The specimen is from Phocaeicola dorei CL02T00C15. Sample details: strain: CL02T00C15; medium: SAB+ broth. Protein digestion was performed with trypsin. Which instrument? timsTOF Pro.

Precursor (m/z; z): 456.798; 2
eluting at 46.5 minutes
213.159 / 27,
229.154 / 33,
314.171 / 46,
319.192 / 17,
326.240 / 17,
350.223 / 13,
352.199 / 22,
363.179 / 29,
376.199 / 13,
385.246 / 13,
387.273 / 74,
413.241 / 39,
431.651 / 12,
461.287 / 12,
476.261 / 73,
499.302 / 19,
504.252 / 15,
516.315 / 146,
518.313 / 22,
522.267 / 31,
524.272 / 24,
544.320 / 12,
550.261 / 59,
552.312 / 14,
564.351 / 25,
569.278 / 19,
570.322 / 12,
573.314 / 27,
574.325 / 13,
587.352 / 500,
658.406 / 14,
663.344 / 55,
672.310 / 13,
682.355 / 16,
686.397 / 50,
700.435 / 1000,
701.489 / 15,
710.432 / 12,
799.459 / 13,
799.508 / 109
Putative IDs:
* LVLAEVLR: confident, 99%
Molecular formula: C42H77N11O11 | Monoisotopic mass: 911.5804 Da | Cleavages seen: 5 of 7 | Measured neutral mass: 911.581 Da | Order not fixed by the main ion series: V6-R8
Assignments:
213.159 / 27 "b2",
229.154 / 33 "?",
314.171 / 46 "int LAE",
319.192 / 17 "?",
326.240 / 17 "b3",
350.223 / 13 "?",
352.199 / 22 "?",
363.179 / 29 "?",
376.199 / 13 "?",
385.246 / 13 "?",
387.273 / 74 "y3",
413.241 / 39 "int VLAE",
431.651 / 12 "?",
461.287 / 12 "?",
476.261 / 73 "?",
499.302 / 19 "?",
504.252 / 15 "?",
516.315 / 146 "y4",
518.313 / 22 "?",
522.267 / 31 "?",
524.272 / 24 "?",
544.320 / 12 "?",
550.261 / 59 "?",
552.312 / 14 "?",
564.351 / 25 "?",
569.278 / 19 "?",
570.322 / 12 "y5-NH3",
573.314 / 27 "?",
574.325 / 13 "?",
587.352 / 500 "y5",
658.406 / 14 "?",
663.344 / 55 "?",
672.310 / 13 "?",
682.355 / 16 "?",
686.397 / 50 "?",
700.435 / 1000 "y6",
701.489 / 15 "?",
710.432 / 12 "?",
799.459 / 13 "?",
799.508 / 109 "y7"